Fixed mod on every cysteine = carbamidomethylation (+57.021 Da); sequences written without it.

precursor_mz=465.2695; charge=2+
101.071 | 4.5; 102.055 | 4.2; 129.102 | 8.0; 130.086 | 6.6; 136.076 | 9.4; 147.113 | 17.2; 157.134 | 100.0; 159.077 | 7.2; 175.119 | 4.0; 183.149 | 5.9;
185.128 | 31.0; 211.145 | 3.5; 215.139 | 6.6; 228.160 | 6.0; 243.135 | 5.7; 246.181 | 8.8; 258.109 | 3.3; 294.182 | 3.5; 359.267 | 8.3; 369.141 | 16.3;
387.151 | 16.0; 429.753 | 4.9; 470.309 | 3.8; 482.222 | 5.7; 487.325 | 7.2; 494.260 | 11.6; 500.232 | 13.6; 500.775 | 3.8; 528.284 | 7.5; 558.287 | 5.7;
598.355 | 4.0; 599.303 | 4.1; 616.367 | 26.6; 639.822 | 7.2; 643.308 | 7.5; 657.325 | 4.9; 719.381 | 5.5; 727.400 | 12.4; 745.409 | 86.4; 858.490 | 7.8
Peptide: ALEEQLVK
Estimated probability: 99%
Modifications: none | Formula: C41H72N10O14 | Monoisotopic mass: 928.5229 Da | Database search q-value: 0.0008 | Observed mass: 928.524 Da
Identified fragments: y1 147.113, y2 246.181, y3 359.267, y4 487.325, y5 616.367, y6 745.409, y7 858.490, y7++ 429.753, b2 185.128, y1-H2O 129.102, y1-NH3 130.086, y5-H2O 598.355, y6-H2O 727.400, a2 157.134, int(LE-CO) 215.139, int(LE) 243.135, int(EQ) 258.109, int(EEQ-H2O) 369.141, int(EEQ) 387.151, int(LEEQ) 500.232, imm(Q) 101.071, imm(E) 102.055

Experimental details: Sample source (organism): Equus caballus. Conditions of this sample: material: seminal plasma. Digestion: trypsin. Fragment spectra were generated by HCD and measured on Q Exactive HF.